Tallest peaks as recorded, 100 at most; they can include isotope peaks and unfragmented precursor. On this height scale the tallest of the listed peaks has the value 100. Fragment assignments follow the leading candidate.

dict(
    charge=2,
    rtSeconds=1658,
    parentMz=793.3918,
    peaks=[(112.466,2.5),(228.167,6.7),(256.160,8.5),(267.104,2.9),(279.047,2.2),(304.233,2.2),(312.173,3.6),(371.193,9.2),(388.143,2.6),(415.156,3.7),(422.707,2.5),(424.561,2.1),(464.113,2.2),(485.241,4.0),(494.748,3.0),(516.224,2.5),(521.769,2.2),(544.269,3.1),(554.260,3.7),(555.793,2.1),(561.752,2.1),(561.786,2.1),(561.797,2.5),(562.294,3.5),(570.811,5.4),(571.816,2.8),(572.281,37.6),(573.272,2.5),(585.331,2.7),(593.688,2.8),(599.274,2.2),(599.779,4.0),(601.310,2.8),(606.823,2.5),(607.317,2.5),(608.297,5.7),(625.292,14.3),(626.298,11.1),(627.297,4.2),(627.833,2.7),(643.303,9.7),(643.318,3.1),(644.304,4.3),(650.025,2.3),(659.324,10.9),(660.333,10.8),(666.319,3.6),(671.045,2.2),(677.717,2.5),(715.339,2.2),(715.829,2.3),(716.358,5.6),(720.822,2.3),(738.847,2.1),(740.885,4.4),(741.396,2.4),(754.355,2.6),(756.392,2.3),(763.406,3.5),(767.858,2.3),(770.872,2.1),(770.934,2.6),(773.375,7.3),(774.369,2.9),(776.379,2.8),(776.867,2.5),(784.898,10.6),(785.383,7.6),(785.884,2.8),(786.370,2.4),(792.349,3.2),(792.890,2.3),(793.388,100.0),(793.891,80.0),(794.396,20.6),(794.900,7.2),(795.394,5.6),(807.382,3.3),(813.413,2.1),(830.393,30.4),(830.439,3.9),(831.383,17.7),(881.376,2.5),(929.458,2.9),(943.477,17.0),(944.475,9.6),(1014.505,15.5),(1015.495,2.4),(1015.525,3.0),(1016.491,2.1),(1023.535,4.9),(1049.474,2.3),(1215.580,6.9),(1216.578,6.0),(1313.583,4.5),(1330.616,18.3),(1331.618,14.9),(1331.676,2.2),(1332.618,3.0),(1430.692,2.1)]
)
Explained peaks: y2 +HR at 312.173, y5 +SPY at 659.324, y6 +N at 773.375, y7 +G at 830.393, y8 +L at 943.477, y11 +NSA at 1215.580, y11²⁺ at 608.297, y12 +D at 1330.616, y13²⁺ +V at 715.339, b2 +(cam)-VV at 256.160, b3 +D at 371.193, b4 +N at 485.241, b6 +SA at 643.303, b7 +L at 756.392, b8 +G at 813.413, b10 +NS at 1014.505, y11-NH3²⁺ at 599.779, y12-NH3 at 1313.583, b5-H2O at 554.260, b6-H2O at 625.292, a2 at 228.167, prec²⁺ at 793.388, b6-H2O M+1 at 626.298, b6-H2O M+2 at 627.297, b6 M+1 at 644.304, prec²⁺ M+1 at 793.891, prec²⁺ M+2 at 794.396, prec²⁺ M+3 at 794.900, y8 M+1 at 944.475, y11 M+1 at 1216.578, y12 M+1 at 1331.618, y12 M+2 at 1332.618
Plausible peptides: {"(cam)-VVDNSALGNSPYHR": "80%", "something unlisted": "20%"}
Observed mass: 1584.769 Da

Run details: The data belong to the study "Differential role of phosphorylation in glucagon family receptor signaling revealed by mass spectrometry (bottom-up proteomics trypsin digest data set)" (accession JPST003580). Sample: Homo sapiens. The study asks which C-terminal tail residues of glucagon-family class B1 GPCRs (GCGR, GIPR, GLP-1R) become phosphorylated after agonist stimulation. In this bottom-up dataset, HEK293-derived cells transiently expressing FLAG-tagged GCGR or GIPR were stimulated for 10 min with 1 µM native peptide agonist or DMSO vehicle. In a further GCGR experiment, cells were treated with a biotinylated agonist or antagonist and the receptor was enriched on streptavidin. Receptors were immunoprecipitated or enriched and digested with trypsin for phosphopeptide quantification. Conditions of this sample: strain: FreeStyle 293-F; material: cells; treatment: biotinylated GCGR agonist; dose: 1 µM; time: 10 min. enzyme=trypsin.